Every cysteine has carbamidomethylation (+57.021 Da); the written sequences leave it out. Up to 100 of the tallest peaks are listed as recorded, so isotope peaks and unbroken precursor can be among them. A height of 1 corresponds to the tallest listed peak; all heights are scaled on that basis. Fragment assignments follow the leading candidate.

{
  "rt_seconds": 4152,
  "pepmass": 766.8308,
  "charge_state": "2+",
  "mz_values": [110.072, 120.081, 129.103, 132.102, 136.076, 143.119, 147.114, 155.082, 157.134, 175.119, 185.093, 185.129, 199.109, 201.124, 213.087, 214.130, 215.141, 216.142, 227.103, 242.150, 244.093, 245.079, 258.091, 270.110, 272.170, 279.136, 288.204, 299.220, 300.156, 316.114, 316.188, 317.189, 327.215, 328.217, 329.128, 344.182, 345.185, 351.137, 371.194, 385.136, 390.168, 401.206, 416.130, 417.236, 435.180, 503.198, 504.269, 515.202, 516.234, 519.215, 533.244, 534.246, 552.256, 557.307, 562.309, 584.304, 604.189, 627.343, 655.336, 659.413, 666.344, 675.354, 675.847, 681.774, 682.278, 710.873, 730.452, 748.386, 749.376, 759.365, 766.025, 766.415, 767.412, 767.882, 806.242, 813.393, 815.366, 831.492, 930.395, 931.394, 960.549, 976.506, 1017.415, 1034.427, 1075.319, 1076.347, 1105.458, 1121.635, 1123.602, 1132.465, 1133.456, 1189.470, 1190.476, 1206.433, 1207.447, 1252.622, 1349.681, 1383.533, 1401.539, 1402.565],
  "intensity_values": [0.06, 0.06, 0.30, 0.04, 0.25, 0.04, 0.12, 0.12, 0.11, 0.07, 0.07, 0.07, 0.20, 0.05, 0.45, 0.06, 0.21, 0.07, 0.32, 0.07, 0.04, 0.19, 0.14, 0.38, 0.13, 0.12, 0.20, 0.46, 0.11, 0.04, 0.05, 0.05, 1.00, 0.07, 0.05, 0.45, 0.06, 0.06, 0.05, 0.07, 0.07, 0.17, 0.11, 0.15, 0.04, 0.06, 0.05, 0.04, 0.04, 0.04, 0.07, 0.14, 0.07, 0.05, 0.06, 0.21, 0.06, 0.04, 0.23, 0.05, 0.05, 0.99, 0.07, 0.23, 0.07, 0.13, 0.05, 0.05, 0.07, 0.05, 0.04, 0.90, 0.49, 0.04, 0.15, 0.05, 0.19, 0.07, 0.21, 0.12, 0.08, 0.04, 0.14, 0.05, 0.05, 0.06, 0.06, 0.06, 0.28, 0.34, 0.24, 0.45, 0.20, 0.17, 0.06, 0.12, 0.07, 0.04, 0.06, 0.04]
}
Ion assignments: 132.10 [y1], 214.13 [b2], 270.11 [int(DGP)], 299.22 [a3], 327.22 [b3], 328.22 [b3 13C], 329.13 [int(PCA)], 344.18 [y3], 345.19 [y3 13C], 385.14 [int(DGPD)], 401.21 [y4], 516.23 [y5], 584.30 [b5], 604.19 [int(PCACD)], 627.34 [a6], 655.34 [b6], 815.37 [b7], 930.40 [b8], 931.39 [b8 13C], 1017.42 [b9], 1132.47 [b10], 1189.47 [b11], 1190.48 [b11 13C], 1206.43 [y11], 1383.53 [b13-H2O], 1401.54 [b13]
Best match: RGIPCACDSDGPDI (confident)
Molecular formula: C60H97N19O24S2 | Calculated mass: 1531.6395 Da | Precursor mass error: +4.9 ppm | Matched intensity: 36% | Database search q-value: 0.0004 | Order taken from the database: R1-G2, P4-C5, P12-D13

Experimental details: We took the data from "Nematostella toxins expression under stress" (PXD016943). The material is from Nematostella vectensis. Conditions of this sample: material: whole polyps (3 females pooled); strain: North Carolina population; treatment: control (20 °C, normal conditions). The proteins were cleaved with trypsin. The mass spectrometer used was Q Exactive, with HCD as the fragmentation method.